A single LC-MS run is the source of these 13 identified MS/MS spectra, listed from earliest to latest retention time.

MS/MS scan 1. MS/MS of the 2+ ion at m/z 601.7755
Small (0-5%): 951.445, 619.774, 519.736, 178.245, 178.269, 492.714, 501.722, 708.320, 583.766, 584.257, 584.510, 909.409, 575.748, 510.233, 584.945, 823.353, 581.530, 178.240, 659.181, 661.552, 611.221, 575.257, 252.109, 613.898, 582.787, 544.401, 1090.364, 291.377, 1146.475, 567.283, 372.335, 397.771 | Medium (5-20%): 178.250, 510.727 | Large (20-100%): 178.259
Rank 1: NHKDPESTQF - 90%
Calculated mass: 1201.5364 Da | Measured neutral mass: 1201.536 Da
Identified fragments: 708.320 = y6; 823.353 = y7; 951.445 = y8; 252.109 = b2; 909.409 = b8; 575.257 = b5-NH3; 510.233 = b9-H2O 2+; 510.727 = b9-NH3 2+

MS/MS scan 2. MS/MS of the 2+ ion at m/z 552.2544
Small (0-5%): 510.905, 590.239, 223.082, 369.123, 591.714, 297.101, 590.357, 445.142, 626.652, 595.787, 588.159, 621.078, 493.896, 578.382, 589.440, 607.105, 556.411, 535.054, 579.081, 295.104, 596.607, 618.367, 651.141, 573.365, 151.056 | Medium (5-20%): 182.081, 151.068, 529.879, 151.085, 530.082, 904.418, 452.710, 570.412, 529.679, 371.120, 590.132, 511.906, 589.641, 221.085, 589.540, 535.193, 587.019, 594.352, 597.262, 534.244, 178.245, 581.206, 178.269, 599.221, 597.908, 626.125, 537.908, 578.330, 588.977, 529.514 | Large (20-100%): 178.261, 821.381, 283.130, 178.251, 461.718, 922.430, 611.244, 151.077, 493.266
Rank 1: THQEDPITY - 90%
Calculated mass: 1102.4931 Da | Measured neutral mass: 1102.494 Da
Identified fragments: 182.081 = y1; 283.130 = y2; 493.266 = y4; 611.244 = b5; 821.381 = b7; 922.430 = b8; 461.718 = b8 2+; 904.418 = b8-H2O; 452.710 = b8-H2O 2+

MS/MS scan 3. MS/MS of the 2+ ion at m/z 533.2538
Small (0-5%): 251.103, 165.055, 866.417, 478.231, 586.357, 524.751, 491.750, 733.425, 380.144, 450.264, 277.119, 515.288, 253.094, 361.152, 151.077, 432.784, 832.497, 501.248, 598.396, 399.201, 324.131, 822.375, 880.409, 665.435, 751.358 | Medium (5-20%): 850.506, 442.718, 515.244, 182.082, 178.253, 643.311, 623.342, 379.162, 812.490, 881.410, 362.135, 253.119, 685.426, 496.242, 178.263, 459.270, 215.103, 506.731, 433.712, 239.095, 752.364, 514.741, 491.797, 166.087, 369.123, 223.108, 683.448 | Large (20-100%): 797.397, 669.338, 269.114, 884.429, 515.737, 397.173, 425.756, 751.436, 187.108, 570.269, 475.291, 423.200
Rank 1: DHAVFVQSY - 99%
Calculated mass: 1064.4927 Da | Measured neutral mass: 1064.493 Da
Identified fragments: 182.082 = y1; 269.114 = y2; 397.173 = y3; 496.242 = y4; 643.311 = y5; 253.094 = b2; 324.131 = b3; 423.200 = b4; 570.269 = b5; 669.338 = b6; 797.397 = b7; 399.201 = b7 2+; 884.429 = b8; 442.718 = b8 2+; 251.103 = y2-H2O; 379.162 = y3-H2O; 380.144 = y3-NH3; 478.231 = y4-H2O; 866.417 = b8-H2O; 433.712 = b8-H2O 2+
Likely co-fragmented peptide: DVVKKIESF [z=2] - 166.087 = y1; 215.103 = b2; 253.119 = y2; 623.342 = y5; 683.448 = b6; 751.436 = y6; 812.490 = b7; 850.506 = y7

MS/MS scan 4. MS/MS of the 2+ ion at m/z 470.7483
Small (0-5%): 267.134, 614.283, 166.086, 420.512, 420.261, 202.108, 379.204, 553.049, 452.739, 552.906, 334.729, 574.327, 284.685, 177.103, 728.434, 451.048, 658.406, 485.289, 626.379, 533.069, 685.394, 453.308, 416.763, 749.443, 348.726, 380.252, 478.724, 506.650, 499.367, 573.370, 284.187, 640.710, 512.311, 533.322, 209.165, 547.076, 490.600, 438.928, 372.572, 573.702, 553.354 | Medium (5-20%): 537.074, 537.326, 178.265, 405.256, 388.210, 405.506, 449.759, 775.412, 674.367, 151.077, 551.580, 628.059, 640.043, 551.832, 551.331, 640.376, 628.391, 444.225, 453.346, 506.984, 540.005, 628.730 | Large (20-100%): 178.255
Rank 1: AHGTPPLTF - 85%
Calculated mass: 939.4814 Da | Measured neutral mass: 939.482 Da
Identified fragments: 166.086 = y1; 267.134 = y2; 574.327 = y5; 674.367 = b7; 775.412 = b8; 388.210 = b8 2+; 379.204 = b8-H2O 2+

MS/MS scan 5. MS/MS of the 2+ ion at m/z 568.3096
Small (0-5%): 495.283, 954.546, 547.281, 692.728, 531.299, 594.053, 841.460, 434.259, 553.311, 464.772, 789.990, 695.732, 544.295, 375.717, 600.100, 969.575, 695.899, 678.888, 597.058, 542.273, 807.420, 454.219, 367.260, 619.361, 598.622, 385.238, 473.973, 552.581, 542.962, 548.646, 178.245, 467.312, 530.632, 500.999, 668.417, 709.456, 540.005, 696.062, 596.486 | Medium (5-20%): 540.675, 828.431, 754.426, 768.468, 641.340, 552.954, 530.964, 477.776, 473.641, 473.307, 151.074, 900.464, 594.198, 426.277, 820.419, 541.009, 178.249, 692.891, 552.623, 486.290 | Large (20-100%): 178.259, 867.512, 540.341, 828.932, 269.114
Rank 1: KHFEVLISY - 95%
Calculated mass: 1134.6073 Da | Measured neutral mass: 1134.605 Da
Identified fragments: 269.114 = y2; 495.283 = y4; 542.273 = b4; 641.340 = b5; 754.426 = b6; 867.512 = b7; 434.259 = b7 2+; 954.546 = b8; 477.776 = b8 2+; 385.238 = a3

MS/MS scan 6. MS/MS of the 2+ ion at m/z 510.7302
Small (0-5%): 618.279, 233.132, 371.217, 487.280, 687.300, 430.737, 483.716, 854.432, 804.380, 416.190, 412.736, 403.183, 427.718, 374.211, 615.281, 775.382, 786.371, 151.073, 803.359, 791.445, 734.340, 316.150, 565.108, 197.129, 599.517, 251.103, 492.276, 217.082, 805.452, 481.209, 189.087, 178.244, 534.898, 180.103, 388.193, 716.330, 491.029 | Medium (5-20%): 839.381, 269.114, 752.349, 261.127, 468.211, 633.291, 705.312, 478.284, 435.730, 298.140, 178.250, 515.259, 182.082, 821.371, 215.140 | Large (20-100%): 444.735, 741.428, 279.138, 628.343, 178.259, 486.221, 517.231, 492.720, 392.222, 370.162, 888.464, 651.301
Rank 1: DTVSTFTSY - 99%
Calculated mass: 1019.4448 Da | Measured neutral mass: 1019.446 Da
Identified fragments: 182.082 = y1; 269.114 = y2; 370.162 = y3; 517.231 = y4; 618.279 = y5; 705.312 = y6; 804.380 = y7; 217.082 = b2; 316.150 = b3; 403.183 = b4; 651.301 = b6; 752.349 = b7; 839.381 = b8; 251.103 = y2-H2O; 687.300 = y6-H2O; 786.371 = y7-H2O; 298.140 = b3-H2O; 486.221 = b5-H2O; 633.291 = b6-H2O; 734.340 = b7-H2O; 821.371 = b8-H2O; 189.087 = a2

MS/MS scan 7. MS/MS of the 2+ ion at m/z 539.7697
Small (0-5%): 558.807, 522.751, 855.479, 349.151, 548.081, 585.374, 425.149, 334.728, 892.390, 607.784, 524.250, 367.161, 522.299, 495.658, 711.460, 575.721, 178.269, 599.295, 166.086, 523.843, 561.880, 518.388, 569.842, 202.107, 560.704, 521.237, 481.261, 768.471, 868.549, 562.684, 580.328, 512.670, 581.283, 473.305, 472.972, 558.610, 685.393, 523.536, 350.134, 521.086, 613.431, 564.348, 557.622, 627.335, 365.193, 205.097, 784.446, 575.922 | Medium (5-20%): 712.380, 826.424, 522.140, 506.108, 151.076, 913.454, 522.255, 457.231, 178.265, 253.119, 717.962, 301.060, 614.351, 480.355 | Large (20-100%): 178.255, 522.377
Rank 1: NHLSFLNSF - 99%
Calculated mass: 1077.5243 Da | Measured neutral mass: 1077.525 Da
Identified fragments: 166.086 = y1; 253.119 = y2; 367.161 = y3; 365.193 = b3; 599.295 = b5; 712.380 = b6; 826.424 = b7; 913.454 = b8; 457.231 = b8 2+; 349.151 = y3-H2O; 350.134 = y3-NH3; 581.283 = b5-H2O

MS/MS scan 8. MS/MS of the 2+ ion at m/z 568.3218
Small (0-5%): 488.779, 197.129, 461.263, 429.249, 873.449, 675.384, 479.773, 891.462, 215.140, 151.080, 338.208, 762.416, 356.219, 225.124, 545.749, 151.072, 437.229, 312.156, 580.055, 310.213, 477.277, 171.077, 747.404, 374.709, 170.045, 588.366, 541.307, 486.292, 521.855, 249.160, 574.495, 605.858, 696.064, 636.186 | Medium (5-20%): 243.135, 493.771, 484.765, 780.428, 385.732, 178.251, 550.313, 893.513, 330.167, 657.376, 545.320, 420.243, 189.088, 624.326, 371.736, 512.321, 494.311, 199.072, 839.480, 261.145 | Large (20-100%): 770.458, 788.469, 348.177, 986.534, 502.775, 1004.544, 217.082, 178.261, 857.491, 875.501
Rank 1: ELIRYISEL - 99%
Calculated mass: 1134.6285 Da | Measured neutral mass: 1134.629 Da
Identified fragments: 261.145 = y2; 348.177 = y3; 461.263 = y4; 624.326 = y5; 780.428 = y6; 893.513 = y7; 243.135 = b2; 356.219 = b3; 512.321 = b4; 675.384 = b5; 788.469 = b6; 875.501 = b7; 1004.544 = b8; 502.775 = b8 2+; 330.167 = y3-H2O; 762.416 = y6-H2O; 225.124 = b2-H2O; 338.208 = b3-H2O; 494.311 = b4-H2O; 657.376 = b5-H2O; 770.458 = b6-H2O; 385.732 = b6-H2O 2+; 857.491 = b7-H2O; 429.249 = b7-H2O 2+; 986.534 = b8-H2O; 493.771 = b8-H2O 2+; 215.140 = a2; 189.088 = internal SE-CO; 199.072 = internal SE-H2O; 217.082 = internal SE

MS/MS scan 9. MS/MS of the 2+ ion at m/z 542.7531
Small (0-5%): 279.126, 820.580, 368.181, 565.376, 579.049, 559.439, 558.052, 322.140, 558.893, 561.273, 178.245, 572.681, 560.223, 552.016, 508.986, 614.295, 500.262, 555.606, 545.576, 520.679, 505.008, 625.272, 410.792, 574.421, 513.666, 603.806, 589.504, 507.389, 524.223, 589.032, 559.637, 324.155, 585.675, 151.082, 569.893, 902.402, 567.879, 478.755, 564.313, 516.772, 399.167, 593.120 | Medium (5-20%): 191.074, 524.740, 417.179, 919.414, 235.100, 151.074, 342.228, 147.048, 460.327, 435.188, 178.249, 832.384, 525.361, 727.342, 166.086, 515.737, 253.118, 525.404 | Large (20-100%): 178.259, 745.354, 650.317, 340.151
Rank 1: EASFPNVSSF - 90%
Calculated mass: 1083.4873 Da | Measured neutral mass: 1083.492 Da
Identified fragments: 166.086 = y1; 253.118 = y2; 340.151 = y3; 650.317 = y6; 435.188 = b4; 745.354 = b7; 832.384 = b8; 919.414 = b9; 322.140 = y3-H2O; 417.179 = b4-H2O; 727.342 = b7-H2O

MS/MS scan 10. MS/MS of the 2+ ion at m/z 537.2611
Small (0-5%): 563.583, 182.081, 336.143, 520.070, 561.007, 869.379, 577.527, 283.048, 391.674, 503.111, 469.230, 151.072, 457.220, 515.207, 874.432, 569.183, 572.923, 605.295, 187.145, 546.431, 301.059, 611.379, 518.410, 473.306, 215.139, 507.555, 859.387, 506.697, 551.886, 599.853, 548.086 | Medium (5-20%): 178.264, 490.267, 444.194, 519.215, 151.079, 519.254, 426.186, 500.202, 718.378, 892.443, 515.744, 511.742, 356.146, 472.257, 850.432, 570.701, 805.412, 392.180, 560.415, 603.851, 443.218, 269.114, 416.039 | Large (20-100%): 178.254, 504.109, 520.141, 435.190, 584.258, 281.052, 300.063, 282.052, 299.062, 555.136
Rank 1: TIAGFDLSSY - 90%
Calculated mass: 1072.5077 Da | Measured neutral mass: 1072.508 Da
Identified fragments: 182.081 = y1; 269.114 = y2; 356.146 = y3; 469.230 = y4; 584.258 = y5; 859.387 = y8; 215.139 = b2; 490.267 = b5; 605.295 = b6; 718.378 = b7; 805.412 = b8; 892.443 = b9; 472.257 = b5-H2O; 874.432 = b9-H2O; 187.145 = a2

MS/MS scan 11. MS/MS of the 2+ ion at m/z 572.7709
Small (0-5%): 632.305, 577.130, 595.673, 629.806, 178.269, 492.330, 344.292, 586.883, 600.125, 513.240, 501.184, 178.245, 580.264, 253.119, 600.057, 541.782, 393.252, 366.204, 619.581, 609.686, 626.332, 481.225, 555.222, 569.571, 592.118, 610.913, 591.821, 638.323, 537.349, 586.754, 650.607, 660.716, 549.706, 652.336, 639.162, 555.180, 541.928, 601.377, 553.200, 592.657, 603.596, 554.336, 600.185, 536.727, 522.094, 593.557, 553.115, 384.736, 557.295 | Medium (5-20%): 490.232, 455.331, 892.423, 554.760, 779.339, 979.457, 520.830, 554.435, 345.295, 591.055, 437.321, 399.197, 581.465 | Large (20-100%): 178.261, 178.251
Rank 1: QVQEFM(ox)LSF - 90%
Calculated mass: 1143.5270 Da | Measured neutral mass: 1143.527 Da
Identified fragments: 253.119 = y2; 366.204 = y3; 513.240 = y4; 632.305 = b5; 779.339 = b6; 892.423 = b7; 979.457 = b8

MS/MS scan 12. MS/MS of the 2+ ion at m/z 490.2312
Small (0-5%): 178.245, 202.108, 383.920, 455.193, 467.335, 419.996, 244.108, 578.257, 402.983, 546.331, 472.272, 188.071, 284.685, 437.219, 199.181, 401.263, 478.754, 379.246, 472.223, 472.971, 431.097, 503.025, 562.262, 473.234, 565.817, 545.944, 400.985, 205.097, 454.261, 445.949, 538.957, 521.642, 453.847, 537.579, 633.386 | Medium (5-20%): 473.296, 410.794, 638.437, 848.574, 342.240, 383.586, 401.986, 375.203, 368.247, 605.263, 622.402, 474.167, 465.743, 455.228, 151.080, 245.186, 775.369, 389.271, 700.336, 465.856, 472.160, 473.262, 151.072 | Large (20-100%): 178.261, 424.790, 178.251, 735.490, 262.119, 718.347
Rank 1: DTAGM(ox)ILGW - 90%
Calculated mass: 978.4481 Da | Measured neutral mass: 978.448 Da
Identified fragments: 205.097 = y1; 262.119 = y2; 375.203 = y3; 605.263 = b6; 718.347 = b7; 775.369 = b8; 244.108 = y2-H2O; 474.167 = b5-H2O; 700.336 = b7-H2O

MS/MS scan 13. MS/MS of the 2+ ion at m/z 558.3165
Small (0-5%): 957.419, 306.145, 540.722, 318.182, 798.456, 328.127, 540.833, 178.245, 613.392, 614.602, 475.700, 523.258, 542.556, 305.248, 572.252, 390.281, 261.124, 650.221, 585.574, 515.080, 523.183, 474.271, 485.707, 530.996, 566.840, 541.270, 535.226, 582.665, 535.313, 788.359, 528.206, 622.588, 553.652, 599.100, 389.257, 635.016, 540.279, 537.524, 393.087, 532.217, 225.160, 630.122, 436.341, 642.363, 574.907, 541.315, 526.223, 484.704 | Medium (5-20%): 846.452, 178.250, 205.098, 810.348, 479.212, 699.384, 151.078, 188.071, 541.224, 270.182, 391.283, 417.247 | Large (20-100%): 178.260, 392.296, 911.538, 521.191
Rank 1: AVVFGPNLLW - 99%
Calculated mass: 1114.6175 Da | Measured neutral mass: 1114.618 Da
Identified fragments: 205.098 = y1; 318.182 = y2; 642.363 = y5; 699.384 = y6; 846.452 = y7; 270.182 = b3; 417.247 = b4; 474.271 = b5; 798.456 = b8; 911.538 = b9; 389.257 = a4

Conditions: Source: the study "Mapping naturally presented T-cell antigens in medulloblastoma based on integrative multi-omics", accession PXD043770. Sample: Homo sapiens. The sample: material: brain tumor tissue; clinical group: medulloblastoma; extract: HLA class I immunoprecipitation (W6/32). Was there a digestion step? No, the peptides were measured without protease treatment. The mass spectrometer used was Orbitrap Fusion Lumos, with CID as the fragmentation method.